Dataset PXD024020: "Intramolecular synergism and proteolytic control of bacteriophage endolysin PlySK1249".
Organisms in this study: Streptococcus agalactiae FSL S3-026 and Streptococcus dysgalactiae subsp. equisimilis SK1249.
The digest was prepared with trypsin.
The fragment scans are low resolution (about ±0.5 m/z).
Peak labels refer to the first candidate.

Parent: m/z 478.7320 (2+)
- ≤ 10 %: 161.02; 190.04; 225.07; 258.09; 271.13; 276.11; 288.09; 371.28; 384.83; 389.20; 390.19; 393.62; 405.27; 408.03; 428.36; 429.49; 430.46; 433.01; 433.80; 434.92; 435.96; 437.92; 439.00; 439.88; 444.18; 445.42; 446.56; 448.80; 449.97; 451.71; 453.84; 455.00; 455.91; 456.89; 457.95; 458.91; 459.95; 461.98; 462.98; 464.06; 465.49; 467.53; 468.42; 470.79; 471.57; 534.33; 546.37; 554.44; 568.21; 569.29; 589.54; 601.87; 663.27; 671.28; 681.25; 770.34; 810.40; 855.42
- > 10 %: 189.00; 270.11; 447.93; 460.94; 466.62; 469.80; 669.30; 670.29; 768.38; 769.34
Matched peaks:
ion	m/z
a2	161.02
b2	189.00
b3-H2O	270.11
y2	276.11
b3	288.09
y6(2+)	384.83
b4	389.20
b4 13C	390.19
y3	405.27
precursor-H2O(2+)	469.80
y4	568.21
y4 13C	569.29
y5	669.30
y5 13C	670.29
y6	768.38
y6 13C	769.34
y7	855.42
Candidate: TSVTYEEK (99%)
Modifications: none | Formula: C41H65N9O17 | Mass error: -0.4 ppm | Intensity explained: 61% | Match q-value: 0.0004